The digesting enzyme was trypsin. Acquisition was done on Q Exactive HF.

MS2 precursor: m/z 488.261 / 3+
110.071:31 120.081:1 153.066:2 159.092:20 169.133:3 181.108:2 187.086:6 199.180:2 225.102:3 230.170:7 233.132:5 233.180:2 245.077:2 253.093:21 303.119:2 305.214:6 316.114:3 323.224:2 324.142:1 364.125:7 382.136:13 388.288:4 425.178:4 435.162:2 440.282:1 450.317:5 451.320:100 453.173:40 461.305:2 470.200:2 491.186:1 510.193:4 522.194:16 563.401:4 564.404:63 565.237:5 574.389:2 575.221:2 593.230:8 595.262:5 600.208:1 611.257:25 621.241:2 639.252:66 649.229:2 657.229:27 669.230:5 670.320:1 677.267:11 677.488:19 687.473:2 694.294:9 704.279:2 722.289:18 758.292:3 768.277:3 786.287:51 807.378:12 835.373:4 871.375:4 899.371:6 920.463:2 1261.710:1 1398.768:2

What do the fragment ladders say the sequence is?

The precursor at m/z 488.261, charge 3+, has a neutral mass of 1461.761 Da.

y series, C-terminal residue first, counted from water plus a proton (19.018):
y1 451.320: +432.302 = K(+304.21)
y2 564.404: +113.084 = L/I
y3 677.488: +113.084 = L/I
The last y ion falls 785.28 short of MH+, which corresponds to a stretch that the mass alone does not identify

b series from the N-terminal end, starting value H+ (1.007):
b2 253.093: +252.086 = a gap (could be D + H, in either order)
b3 382.136: +129.043 = E
b4 453.173: +71.037 = A
b5 639.252: +186.079 = W
b6 786.287: +147.035 = M(+15.99)
b7 899.371: +113.084 = L/I
Gap between the last b ion and the whole peptide (MH+, less water): 545.39 = a gap (could be K(+304.21) + L/I, in either order)

What the steps support is <252.086>EAWM[Oxidation]LLK[TMTpro]; they leave the rest open. Mass does not tell L from I, so L stands for either.

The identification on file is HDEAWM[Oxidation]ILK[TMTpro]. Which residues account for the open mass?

Gap 252.086 -> HD (252.086)
The whole peptide comes to 1461.761 Da, against 1461.761 measured.

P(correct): 99%
Annotated peaks:
* 451.320 = y1
* 639.252 = b5
* 564.404 = y2
* 786.287 = b6
* 453.173 = b4
* 110.071 = imm(H)
* 611.257 = a5
* 253.093 = b2
* 159.092 = imm(W)
* 677.488 = y3
* 722.289 = b6-CH4SO
* 382.136 = b3
* 364.125 = b3-H2O
* 899.371 = b7
* 305.214 = whole tag
* 871.375 = a7
* 425.178 = a4
* 835.373 = b7-CH4SO
* 316.114 = DEA internal
* 768.277 = b6-H2O
* 758.292 = a6
* 435.162 = b4-H2O
* 621.241 = b5-H2O
* 245.077 = DE internal
* 1261.710 = y8-CH4SO